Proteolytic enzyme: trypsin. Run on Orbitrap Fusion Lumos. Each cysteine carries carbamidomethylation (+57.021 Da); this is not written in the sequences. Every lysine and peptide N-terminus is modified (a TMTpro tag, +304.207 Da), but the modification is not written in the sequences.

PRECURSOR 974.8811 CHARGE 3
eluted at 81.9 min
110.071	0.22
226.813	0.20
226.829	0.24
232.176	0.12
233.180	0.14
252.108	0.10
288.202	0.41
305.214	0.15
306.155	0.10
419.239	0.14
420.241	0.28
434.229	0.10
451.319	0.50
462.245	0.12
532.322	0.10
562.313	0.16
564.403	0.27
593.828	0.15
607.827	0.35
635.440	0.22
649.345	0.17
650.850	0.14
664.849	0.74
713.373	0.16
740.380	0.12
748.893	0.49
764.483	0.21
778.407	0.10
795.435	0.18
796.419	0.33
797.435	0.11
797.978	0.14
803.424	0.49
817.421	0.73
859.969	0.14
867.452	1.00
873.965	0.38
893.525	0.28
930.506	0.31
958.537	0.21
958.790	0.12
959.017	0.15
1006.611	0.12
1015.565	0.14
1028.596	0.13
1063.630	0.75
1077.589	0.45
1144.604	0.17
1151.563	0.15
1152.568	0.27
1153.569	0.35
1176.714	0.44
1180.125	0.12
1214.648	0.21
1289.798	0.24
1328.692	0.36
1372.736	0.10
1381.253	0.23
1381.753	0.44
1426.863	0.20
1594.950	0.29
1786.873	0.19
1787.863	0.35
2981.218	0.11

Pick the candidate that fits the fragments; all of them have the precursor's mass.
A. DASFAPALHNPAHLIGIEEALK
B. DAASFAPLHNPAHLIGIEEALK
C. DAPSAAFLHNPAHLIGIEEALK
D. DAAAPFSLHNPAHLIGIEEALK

B. Series b and y, matched ions: 29 for A, 33 for B, 28 for C and 29 for D.

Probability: 0.99
Peak labels:
110.071,imm(H)
252.108,internal-HN
305.214,tag ion
306.155,internal-PAH
419.239,internal-APLH
420.241,b(1)
451.319,y(1)
462.245,internal-PLHN
532.322,y(7)²⁺
562.313,b(3)
564.403,y(2)
607.827,b(9)²⁺
635.440,y(3)
649.345,b(4)
664.849,b(10)²⁺
713.373,b(11)²⁺
740.380,b(12)-NH3²⁺
748.893,b(12)²⁺
764.483,y(4)
778.407,b(5)-H2O
796.419,b(5)
797.978,y(12)²⁺
817.421,b(13)²⁺
867.452,b(6)
873.965,b(14)²⁺
893.525,y(5)
930.506,b(15)²⁺
959.017,b(16)²⁺
1006.611,y(6)
1015.565,b(17)²⁺
1028.596,y(16)²⁺
1063.630,y(7)
1077.589,b(8)
1144.604,b(19)²⁺
1176.714,y(8)
1180.125,b(20)²⁺
1214.648,b(9)
1289.798,y(9)
1328.692,b(10)
1426.863,y(10)
1594.950,y(12)